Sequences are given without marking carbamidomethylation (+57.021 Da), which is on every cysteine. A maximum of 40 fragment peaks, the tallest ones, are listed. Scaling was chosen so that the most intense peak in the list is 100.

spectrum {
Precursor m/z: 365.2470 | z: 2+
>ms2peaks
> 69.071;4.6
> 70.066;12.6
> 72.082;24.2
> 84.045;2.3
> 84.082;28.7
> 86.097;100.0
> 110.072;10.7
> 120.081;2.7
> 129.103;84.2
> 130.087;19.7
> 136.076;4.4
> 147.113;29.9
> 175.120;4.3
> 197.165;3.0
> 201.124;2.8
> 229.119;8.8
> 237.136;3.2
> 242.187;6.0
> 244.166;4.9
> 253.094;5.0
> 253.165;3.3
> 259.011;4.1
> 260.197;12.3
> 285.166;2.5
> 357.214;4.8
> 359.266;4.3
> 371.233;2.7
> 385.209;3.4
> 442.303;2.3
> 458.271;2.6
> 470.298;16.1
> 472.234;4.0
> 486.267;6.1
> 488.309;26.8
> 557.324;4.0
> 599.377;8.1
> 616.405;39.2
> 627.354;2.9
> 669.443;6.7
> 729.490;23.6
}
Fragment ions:
147.113	y1
260.197	y2
359.266	y3
616.405	y6
371.233	b4
470.298	b5
129.103	y1-H2O
130.087	y1-NH3
242.187	y2-H2O
599.377	y6-NH3
442.303	a5
729.490	parent
201.124	int(IS)
357.214	int(GISV)
72.082	imm(V)
84.082	imm(K-NH3)
86.097	imm(L/I)
Suggested sequence: LGISVLK, 90%
Modified residues: none
Formula: C34H64N8O9
Monoisotopic mass: 728.4796 Da
Matched intensity: 75%
Cleavages seen: 4 of 6
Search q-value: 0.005
From protein: rRNA biogenesis protein RRP5 (SMACR_00089, A0A8S8ZGI9)
Taxon: Sordaria macrospora
Observed mass: 728.479 Da
Order not fixed by the main ion series: G2-S4

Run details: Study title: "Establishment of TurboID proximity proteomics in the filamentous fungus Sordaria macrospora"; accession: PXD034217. The sample originates from Sordaria macrospora. Recorded for this sample: material: mycelium; medium: Sordaria Westergaard's medium with 50 nM biotin and 40 mg/L arginine; time: 4 days growth; treatment: biotin boost 10 µM, 30 min; extract: biotin affinity purification (Strep-Tactin). The peptides result from digestion with trypsin. MS used: Q Exactive HF. Peaks come from MaxQuant's processed lists, in which most multiply charged fragments are given as 1+.